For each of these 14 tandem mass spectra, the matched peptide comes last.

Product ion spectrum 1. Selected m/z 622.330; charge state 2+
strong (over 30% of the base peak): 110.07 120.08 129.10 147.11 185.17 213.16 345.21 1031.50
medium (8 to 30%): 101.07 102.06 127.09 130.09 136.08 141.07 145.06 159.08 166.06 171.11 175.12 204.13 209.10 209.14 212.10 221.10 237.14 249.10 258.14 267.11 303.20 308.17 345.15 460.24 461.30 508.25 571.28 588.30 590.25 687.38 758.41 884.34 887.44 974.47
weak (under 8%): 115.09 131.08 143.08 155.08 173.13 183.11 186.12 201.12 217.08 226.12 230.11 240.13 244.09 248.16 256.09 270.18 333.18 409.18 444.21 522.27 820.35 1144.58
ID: VLGSEAVQDPTK
Assignment confidence: confident
Chemical formula: C53H90N14O20; Bond coverage: 10 of 11; Protein: Precursor RNA processing 3, isoform A (Prp3, Q9VW52)
Fragment assignments: {"a2": 185.17, "y1-H2O": 129.10, "y10": 1031.50, "y3": 345.21, "y1": 147.11, "b2": 213.16, "y7": 758.41, "y1-NH3": 130.09, "y4": 460.24, "imm. E": 102.06, "y5": 588.30, "imm. Q": 101.07, "int(LG)": 171.11, "int(LGS)": 258.14, "y8": 887.44, "int(GS)": 145.06, "y9": 974.47, "y5-NH3": 571.28, "b3": 270.18, "y2": 248.16, "y11": 1144.58, "int(LGS-H2O)": 240.13, "int(SE)": 217.08, "int(QD)": 244.09}

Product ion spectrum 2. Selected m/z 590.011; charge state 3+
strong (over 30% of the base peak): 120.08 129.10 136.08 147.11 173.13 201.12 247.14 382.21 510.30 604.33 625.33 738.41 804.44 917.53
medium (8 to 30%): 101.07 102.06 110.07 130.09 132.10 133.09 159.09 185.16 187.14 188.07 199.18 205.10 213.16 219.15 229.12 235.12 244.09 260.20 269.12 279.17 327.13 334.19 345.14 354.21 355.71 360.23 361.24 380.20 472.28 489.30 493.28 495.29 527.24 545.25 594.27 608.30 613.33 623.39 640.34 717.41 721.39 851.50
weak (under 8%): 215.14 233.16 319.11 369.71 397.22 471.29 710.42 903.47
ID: DIKPGNLLLSLDQTLK
Assignment confidence: confident
Chemical formula: C79H138N20O25; Bond coverage: 11 of 15; Protein: Serine/threonine-protein kinase STK11 (Lkb1, Q8T9L5)
Fragment assignments: {"y7": 804.44, "y1-H2O": 129.10, "b7": 738.41, "b6": 625.33, "y8": 917.53, "a2": 201.12, "y5": 604.33, "int(PGNL)": 382.21, "y1": 147.11, "b5-H2O 2+": 247.14, "y3": 361.24, "y6": 717.41, "int(PGN)": 269.12, "b7-NH3": 721.39, "y4": 489.30, "b8": 851.50, "int(PGNLL)": 495.29, "y2": 260.20, "y4-NH3": 472.28, "b6-NH3": 608.30, "b2": 229.12, "int(DQT-H2O)": 327.13, "y1-NH3": 130.09, "int(DQ)": 244.09, "b5-H2O": 493.28, "imm. Q": 101.07, "int(DQT)": 345.14, "int(TL-CO)": 187.14, "int(KPGN)": 397.22, "a7": 710.42, "y4-H2O": 471.29, "b7 2+": 369.71, "int(TL)": 215.14}

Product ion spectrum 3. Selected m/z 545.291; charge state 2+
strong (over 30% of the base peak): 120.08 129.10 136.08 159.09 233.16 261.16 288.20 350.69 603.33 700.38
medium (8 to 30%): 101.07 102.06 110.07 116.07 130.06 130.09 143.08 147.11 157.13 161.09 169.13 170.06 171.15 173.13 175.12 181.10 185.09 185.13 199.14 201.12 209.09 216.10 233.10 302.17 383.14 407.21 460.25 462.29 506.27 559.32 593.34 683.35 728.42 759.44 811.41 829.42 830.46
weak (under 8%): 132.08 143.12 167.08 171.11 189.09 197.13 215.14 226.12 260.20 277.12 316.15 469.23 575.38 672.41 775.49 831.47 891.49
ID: LFEPPVTMR
Assignment confidence: confident
Chemical formula: C50H80N12O13S; Bond coverage: 6 of 8; Protein: vesicle-fusing ATPase (Vps4, Q9Y162)
Fragment assignments: {"y6": 700.38, "imm. F": 120.08, "a2": 233.16, "y6 2+": 350.69, "y5": 603.33, "b2": 261.16, "y7": 829.42, "y1": 175.12, "y5 2+": 302.17, "imm. E": 102.06, "int(TM)": 233.10, "y3": 407.21, "int(VT)": 201.12, "int(VT-CO)": 173.13, "int(PV-CO)": 169.13, "y6-NH3": 683.35, "y4": 506.27, "y7-H2O": 811.41, "int(PV)": 197.13, "int(FE)": 277.12}

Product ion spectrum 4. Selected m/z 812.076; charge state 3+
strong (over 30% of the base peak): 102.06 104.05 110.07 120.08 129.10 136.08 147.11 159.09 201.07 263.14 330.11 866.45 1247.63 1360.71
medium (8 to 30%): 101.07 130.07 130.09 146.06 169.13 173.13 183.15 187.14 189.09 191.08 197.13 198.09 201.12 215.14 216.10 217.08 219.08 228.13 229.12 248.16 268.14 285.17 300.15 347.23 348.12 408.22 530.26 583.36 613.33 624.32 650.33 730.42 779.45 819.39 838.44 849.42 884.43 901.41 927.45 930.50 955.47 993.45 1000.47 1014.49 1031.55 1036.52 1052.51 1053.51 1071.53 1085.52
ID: MSELDALNTVLSETAEFHVVTK
Assignment confidence: confident
Chemical formula: C106H172N26O37S; Bond coverage: 11 of 21; Protein: Twenty-four, isoform B (tyf, Q9W4M7)
Fragment assignments: {"imm. F": 120.08, "imm. M": 104.05, "y1-H2O": 129.10, "b3-H2O": 330.11, "y11": 1247.63, "imm. H": 110.07, "y1": 147.11, "imm. E": 102.06, "y12": 1360.71, "b2-H2O": 201.07, "b2": 219.08, "b3": 348.12, "a2": 191.08, "int(LDA)": 300.15, "b20-NH3 2+": 1085.52, "y9": 1031.55, "y11 2+": 624.32, "y3": 347.23, "y4-NH3 2+": 215.14, "y2": 248.16, "y8": 930.50, "y6": 730.42, "y5": 583.36, "y1-NH3": 130.09}

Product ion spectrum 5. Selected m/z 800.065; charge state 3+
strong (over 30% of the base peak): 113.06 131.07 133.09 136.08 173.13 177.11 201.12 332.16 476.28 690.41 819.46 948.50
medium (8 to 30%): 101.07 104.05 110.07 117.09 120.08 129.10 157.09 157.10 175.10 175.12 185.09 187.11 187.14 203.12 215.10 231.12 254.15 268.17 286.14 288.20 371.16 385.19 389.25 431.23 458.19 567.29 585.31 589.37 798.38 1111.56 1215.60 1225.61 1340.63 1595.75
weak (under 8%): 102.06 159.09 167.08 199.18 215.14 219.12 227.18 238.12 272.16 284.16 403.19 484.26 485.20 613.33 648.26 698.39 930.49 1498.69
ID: TVMVATISPSADNYEETLSTLR
Assignment confidence: confident
Chemical formula: C102H168N26O38S; Bond coverage: 16 of 21
Fragment assignments: {"a2": 173.13, "b2": 201.12, "y8": 948.50, "imm. Y": 136.08, "y7": 819.46, "y4": 476.28, "y6": 690.41, "b3": 332.16, "y1": 175.12, "y5": 589.37, "y9": 1111.56, "int(PSAD)": 371.16, "int(VM-CO)": 203.12, "b6-H2O": 585.31, "int(VM)": 231.12, "int(SP)": 185.09, "y3": 389.25, "imm. M": 104.05, "int(TI-CO)": 187.14, "y10": 1225.61, "b4": 431.23, "y11": 1340.63, "int(SP-CO)": 157.10, "y14 2+": 798.38, "int(VAT-H2O)": 254.15, "y14": 1595.75, "y2": 288.20, "y8-H2O": 930.49, "b7-H2O": 698.39, "int(PSADN)": 485.20, "int(VAT)": 272.16, "int(TI)": 215.14, "imm. E": 102.06, "b5-H2O": 484.26, "y13": 1498.69, "int(SP-H2O)": 167.08, "int(PSADNY)": 648.26}

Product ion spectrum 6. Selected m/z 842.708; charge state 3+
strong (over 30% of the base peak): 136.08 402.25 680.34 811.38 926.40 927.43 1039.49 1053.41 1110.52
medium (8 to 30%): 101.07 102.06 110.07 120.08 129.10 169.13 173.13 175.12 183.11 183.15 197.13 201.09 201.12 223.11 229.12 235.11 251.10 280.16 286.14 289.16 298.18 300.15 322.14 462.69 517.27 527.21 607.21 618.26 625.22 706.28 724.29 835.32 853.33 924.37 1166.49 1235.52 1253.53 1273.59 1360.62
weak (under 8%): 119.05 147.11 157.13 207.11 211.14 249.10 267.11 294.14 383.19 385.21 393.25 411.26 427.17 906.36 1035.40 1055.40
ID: EHDDQVEAELSYALDMYDLNR
Assignment confidence: confident
Chemical formula: C107H160N28O41S; Bond coverage: 17 of 20; Protein: Eukaryotic translation initiation factor 3 subunit F-1 (eIF3f1, Q9VN50)
Fragment assignments: {"imm. Y": 136.08, "y7": 926.40, "y8": 1039.49, "y6": 811.38, "b9": 1053.41, "y3": 402.25, "y9": 1110.52, "y5": 680.34, "b8": 924.37, "b6": 724.29, "b7": 853.33, "int(LS)": 201.12, "a1": 102.06, "y4": 517.27, "y1": 175.12, "b11-H2O": 1235.52, "int(EA)": 201.09, "int(VE)": 229.12, "b5": 625.22, "y10": 1273.59, "y11": 1360.62, "imm. H": 110.07, "b5-H2O": 607.21, "int(SY-CO)": 223.11, "b9 2+": 527.21, "y2": 289.16, "int(SY)": 251.10, "int(LS-CO)": 173.13, "b7-H2O": 835.32, "b8 2+": 462.69, "int(VEA)": 300.15, "b6-H2O": 706.28, "int(YA)": 235.11, "b11-H2O 2+": 618.26, "b11": 1253.53, "int(LS-H2O)": 183.11, "imm. Q": 101.07, "int(SYA)": 322.14, "b10": 1166.49, "b7 2+": 427.17, "b9-H2O": 1035.40, "b2": 267.11, "b8-H2O": 906.36, "int(YA-CO)": 207.11, "b2-H2O": 249.10}

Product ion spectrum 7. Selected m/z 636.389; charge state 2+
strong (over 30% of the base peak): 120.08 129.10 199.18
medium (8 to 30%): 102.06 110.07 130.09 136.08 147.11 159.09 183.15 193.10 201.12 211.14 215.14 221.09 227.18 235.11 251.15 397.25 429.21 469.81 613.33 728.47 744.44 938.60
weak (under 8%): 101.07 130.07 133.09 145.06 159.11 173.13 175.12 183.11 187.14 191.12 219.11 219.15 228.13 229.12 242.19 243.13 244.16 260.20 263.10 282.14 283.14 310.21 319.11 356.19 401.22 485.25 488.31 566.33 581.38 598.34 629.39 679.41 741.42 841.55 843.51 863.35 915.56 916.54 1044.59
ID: GYIPIVQQLLK
Assignment confidence: confident
Chemical formula: C61H102N14O15; Bond coverage: 7 of 10; Protein: Ankyrin repeat domain-containing protein 54 (Dmel\CG10809, Q9VT59)
Fragment assignments: {"y1-H2O": 129.10, "imm. Y": 136.08, "y8": 938.60, "a2": 193.10, "b2": 221.09, "y8 2+": 469.81, "y1": 147.11, "y6": 728.47, "y1-NH3": 130.09, "y2": 260.20, "int(PIVQQL)": 679.41, "y7": 841.55, "imm. Q": 101.07, "int(PIVQQ)": 566.33, "y5": 629.39, "int(VQQ)": 356.19, "int(PIV)": 310.21, "y2-H2O": 242.19}

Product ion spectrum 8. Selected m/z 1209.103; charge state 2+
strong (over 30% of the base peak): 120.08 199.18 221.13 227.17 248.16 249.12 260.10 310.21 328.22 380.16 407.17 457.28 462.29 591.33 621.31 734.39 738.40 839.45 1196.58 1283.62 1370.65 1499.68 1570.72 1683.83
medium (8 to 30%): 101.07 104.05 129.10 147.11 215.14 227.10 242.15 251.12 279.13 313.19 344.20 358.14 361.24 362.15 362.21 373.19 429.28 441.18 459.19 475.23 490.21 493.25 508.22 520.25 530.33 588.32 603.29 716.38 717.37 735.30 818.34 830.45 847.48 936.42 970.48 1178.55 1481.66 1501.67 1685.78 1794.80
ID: LLTFMQLAESSPEMTFETLTK
Assignment confidence: confident
Chemical formula: C108H173N23O35S2; Bond coverage: 16 of 20; Protein: Eukaryotic translation initiation factor 3 subunit M (eIF3m, Q7JVI3)
Fragment assignments: {"y10": 1196.58, "y14": 1570.72, "b3-H2O": 310.21, "y12": 1370.65, "int(TF)": 249.12, "b2": 227.17, "y4": 462.29, "b3": 328.22, "int(MQ)": 260.10, "y13": 1499.68, "int(TFM)": 380.16, "a2": 199.18, "int(FMQ)": 407.17, "y6": 738.40, "y2": 248.16, "y5": 591.33, "y15": 1683.83, "y11": 1283.62, "imm. F": 120.08, "b4-H2O": 457.28, "y7": 839.45, "int(TF-CO)": 221.13, "b6": 734.39, "b6-H2O": 716.38, "int(MQL)": 373.19, "y3": 361.24, "int(LTF-H2O)": 344.20, "imm. Q": 101.07, "b7": 847.48, "y8": 970.48, "b5-H2O": 588.32, "int(TFMQ)": 508.22, "int(QL)": 242.15, "imm. M": 104.05, "int(LTFM)": 493.25, "int(PE)": 227.10, "y1-H2O": 129.10, "int(PEMTFE)": 735.30, "int(LT)": 215.14, "int(PEMT)": 459.19, "int(TFM-H2O)": 362.15, "int(QLA)": 313.19, "int(PEM)": 358.14, "int(FMQL)": 520.25, "b6-NH3": 717.37, "int(LTF)": 362.21, "y1": 147.11, "b7-NH3": 830.45}

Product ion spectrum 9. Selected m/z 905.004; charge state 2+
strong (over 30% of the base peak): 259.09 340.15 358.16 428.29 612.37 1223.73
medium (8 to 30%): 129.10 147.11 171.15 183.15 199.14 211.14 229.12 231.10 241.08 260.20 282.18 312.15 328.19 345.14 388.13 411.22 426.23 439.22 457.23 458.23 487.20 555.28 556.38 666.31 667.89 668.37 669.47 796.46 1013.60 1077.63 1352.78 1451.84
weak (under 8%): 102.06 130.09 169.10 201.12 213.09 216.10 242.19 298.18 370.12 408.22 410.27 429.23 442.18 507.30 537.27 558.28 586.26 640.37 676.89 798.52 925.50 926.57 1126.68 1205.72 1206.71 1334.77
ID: EEVVEPLSQELKPALK
Assignment confidence: confident
Chemical formula: C81H137N19O27; Bond coverage: 12 of 15
Fragment assignments: {"b2": 259.09, "y11": 1223.73, "b3": 358.16, "y4": 428.29, "b3-H2O": 340.15, "y11 2+": 612.37, "y12": 1352.78, "int(EV)": 229.12, "b4": 457.23, "int(PLSQE)": 555.28, "y9": 1013.60, "b2-H2O": 241.08, "a2": 231.10, "y5": 556.38, "b4-H2O": 439.22, "int(LSQE)": 458.23, "y1-H2O": 129.10, "int(VV-CO)": 171.15, "y12-H2O 2+": 667.89, "int(VV)": 199.14, "y1": 147.11, "int(PL-CO)": 183.15, "y13": 1451.84, "int(SQE)": 345.14, "y2": 260.20, "int(EVV)": 328.19, "y6": 669.47, "int(PAL)": 282.18, "int(PLSQ)": 426.23, "int(PL)": 211.14, "a1": 102.06, "int(PA)": 169.10, "y12-H2O": 1334.77, "int(LS)": 201.12, "y10": 1126.68, "a4": 429.23, "y4-H2O": 410.27, "int(SQ)": 216.10, "y9 2+": 507.30, "y8": 926.57, "int(PLS)": 298.18, "y1-NH3": 130.09, "y11-H2O": 1205.72, "y11-NH3": 1206.71, "y12 2+": 676.89, "y2-H2O": 242.19}

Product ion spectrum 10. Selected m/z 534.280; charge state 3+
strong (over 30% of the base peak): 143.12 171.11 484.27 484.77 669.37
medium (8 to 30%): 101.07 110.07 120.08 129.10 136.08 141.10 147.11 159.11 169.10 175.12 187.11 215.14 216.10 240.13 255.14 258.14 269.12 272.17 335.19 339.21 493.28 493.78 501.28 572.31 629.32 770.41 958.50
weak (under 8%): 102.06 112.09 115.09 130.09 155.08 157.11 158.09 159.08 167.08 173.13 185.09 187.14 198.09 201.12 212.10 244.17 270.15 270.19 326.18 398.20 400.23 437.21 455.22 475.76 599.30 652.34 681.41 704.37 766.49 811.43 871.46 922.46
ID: AVSVGGTASTTPATQPR
Assignment confidence: confident
Chemical formula: C66H113N21O25; Bond coverage: 10 of 16; Protein: Supporter of activation of yellow protein (e(y)3, Q9VWF2)
Fragment assignments: {"y6": 669.37, "a2": 143.12, "b2": 171.11, "y1": 175.12, "y6 2+": 335.19, "int(VS-CO)": 159.11, "y4": 501.28, "b3-H2O": 240.13, "b3": 258.14, "y2": 272.17, "int(VS)": 187.11, "int(PA)": 169.10, "imm. Q": 101.07, "y2-NH3": 255.14, "y7": 770.41, "int(PA-CO)": 141.10, "y9": 958.50, "int(GGT)": 216.10, "y6-H2O 2+": 326.18, "y8": 871.46, "imm. R-NH3": 112.09, "int(PATQ)": 398.20, "y1-NH3": 158.09, "y3": 400.23, "int(GGT-H2O)": 198.09, "y1-H2O": 157.11, "y6-NH3": 652.34, "int(TPA)": 270.15, "int(GT)": 159.08}

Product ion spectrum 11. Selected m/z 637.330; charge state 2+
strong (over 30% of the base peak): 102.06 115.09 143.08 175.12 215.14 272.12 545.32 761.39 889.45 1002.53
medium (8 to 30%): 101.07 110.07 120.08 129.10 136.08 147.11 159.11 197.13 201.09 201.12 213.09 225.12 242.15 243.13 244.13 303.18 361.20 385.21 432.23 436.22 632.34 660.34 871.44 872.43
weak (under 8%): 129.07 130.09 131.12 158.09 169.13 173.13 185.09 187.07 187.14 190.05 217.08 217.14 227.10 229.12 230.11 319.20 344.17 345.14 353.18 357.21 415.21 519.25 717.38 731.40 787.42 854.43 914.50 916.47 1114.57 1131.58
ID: AAEIQTDIAWR
Assignment confidence: confident
Chemical formula: C56H88N16O18; Bond coverage: 9 of 10; Protein: Surfeit locus protein 6 homolog (Surf6, Q9VDS6)
Fragment assignments: {"b2": 143.08, "b3": 272.12, "y7": 889.45, "y6": 761.39, "y4": 545.32, "a2": 115.09, "int(EI-CO)": 215.14, "y1": 175.12, "imm. E": 102.06, "y8": 1002.53, "y3": 432.23, "y7-NH3": 872.43, "y5": 660.34, "int(EI)": 243.13, "int(DI-CO)": 201.12, "y2": 361.20, "y7-H2O": 871.44, "int(AE)": 201.09, "imm. Q": 101.07, "int(IQ)": 242.15, "y7-H2O 2+": 436.22, "int(EI-H2O)": 225.12, "a3": 244.13, "b4": 385.21, "a4": 357.21, "y9": 1131.58, "y2-NH3": 344.17, "int(DI)": 229.12, "y3-NH3": 415.21, "int(QTD)": 345.14, "y1-NH3": 158.09, "int(TD)": 217.08, "int(QT)": 230.11}

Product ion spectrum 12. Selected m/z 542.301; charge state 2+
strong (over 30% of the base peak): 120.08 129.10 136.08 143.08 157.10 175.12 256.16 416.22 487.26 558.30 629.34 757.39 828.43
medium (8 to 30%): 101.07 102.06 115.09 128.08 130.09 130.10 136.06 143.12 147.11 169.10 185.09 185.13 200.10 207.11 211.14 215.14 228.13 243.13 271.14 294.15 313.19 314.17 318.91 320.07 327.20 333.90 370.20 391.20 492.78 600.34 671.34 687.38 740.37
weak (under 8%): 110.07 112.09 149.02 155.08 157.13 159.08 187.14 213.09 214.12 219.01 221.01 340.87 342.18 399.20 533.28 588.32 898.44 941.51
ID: AALAQAAAGPSR
Assignment confidence: confident
Chemical formula: C45H78N16O15; Bond coverage: 8 of 11; Protein: BRWD3 (BRWD3, Q9VC96)
Fragment assignments: {"y7": 629.34, "y8": 757.39, "y6": 558.30, "y9": 828.43, "b3": 256.16, "y5": 487.26, "b2": 143.08, "y4": 416.22, "y1": 175.12, "int(PS-CO)": 157.10, "int(PS)": 185.09, "b4": 327.20, "a2": 115.09, "y8-NH3": 740.37, "int(AQ)": 200.10, "int(AL)": 185.13, "imm. Q": 101.07, "y8-H2O 2+": 370.20, "y6-NH3 2+": 271.14, "int(LAQ)": 313.19, "y3-NH3": 342.18, "imm. R-NH3": 112.09, "int(AL-CO)": 157.13, "int(AAA)": 214.12, "y4-NH3": 399.20, "int(GP)": 155.08, "y10": 941.51}

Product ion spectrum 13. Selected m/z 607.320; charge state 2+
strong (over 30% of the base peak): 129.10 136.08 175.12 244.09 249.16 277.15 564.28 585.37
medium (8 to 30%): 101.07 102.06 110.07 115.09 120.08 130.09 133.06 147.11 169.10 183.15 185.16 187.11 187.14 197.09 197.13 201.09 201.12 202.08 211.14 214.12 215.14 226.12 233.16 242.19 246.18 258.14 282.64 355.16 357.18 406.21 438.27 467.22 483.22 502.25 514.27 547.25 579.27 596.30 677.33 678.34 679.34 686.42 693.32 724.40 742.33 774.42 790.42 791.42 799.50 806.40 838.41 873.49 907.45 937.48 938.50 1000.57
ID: YIVTAM[Oxidation]IMQK
Assignment confidence: fairly confident
Chemical formula: C54H92N12O15S2; Bond coverage: 4 of 9; Protein: Dynein light chain Tctex-type (Dlc90F, Q94524)
Fragment assignments: {"y1-H2O": 129.10, "imm. Y": 136.08, "a2": 249.16, "b2": 277.15, "y1": 147.11, "imm. Q": 101.07, "y8": 937.48, "y8-CH4SO": 873.49, "y7": 838.41, "y3": 406.21, "y1-NH3": 130.09, "y7-CH4SO": 774.42, "b6-H2O": 677.33, "y2-NH3": 258.14, "b7-H2O": 790.42}

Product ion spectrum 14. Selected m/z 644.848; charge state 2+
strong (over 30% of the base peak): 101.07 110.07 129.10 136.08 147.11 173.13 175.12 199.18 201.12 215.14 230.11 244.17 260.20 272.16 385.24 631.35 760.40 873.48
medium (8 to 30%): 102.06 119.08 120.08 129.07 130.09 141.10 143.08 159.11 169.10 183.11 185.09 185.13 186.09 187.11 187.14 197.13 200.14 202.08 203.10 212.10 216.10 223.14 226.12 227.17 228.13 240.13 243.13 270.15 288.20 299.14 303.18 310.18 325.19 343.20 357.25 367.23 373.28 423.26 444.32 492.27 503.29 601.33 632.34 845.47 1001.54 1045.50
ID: VSTQLEQSLQR
Assignment confidence: confident
Chemical formula: C53H93N17O20; Bond coverage: 8 of 10; Protein: Nucleoporin Ndc1 (Ndc1, Q9VCG4)
Fragment assignments: {"imm. Q": 101.07, "y7": 873.48, "y6": 760.40, "y1": 175.12, "y5": 631.35, "y4": 503.29, "b2": 187.11, "a2": 159.11, "imm. E": 102.06, "y8": 1001.54, "y8-H2O 2+": 492.27, "b2-H2O": 169.10, "y2": 303.18, "b3-H2O": 270.15}

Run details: The sample is from Drosophila melanogaster. The proteins had been digested by trypsin. Note that the data were acquired on Q Exactive with HCD fragmentation.